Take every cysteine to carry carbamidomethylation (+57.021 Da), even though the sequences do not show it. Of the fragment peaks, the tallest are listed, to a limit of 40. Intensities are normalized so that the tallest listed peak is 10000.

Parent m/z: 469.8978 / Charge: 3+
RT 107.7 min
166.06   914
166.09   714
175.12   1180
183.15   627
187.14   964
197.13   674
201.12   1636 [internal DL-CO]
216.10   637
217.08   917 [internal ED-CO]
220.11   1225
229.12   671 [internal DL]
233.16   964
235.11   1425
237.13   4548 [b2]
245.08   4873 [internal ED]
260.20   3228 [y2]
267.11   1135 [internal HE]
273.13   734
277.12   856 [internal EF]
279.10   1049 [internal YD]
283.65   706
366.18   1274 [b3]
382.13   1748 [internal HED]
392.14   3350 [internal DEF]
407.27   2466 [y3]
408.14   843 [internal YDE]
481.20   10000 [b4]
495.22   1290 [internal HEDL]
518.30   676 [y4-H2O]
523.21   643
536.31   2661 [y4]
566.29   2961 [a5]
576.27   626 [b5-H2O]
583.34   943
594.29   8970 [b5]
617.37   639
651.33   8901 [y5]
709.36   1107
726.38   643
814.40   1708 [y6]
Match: VHEDLYDEFIK 99%
Formula: C65H94N14O21; Mass error: -0.2 ppm; Cleavages seen: 8 of 10; Source protein: Aldehyde dehydrogenase (aldH1, O66573); Species: Aquifex aeolicus; Observed mass: 1406.672 Da; Cleavage: one end was not made by the enzyme; Order not shown by the fragments: V1-H2, I10-K11

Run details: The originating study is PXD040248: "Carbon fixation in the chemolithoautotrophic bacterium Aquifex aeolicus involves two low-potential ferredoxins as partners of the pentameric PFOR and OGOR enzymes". Organism of origin: Aquifex aeolicus. Sample details: strain: VF5; material: cells; medium: SME mineral medium with thiosulfate under H2/CO2; time: late exponential phase; extract: total protein extract (5% SDS), S-Trap digestion. Cleaved with trypsin. Measured on Q Exactive (HCD).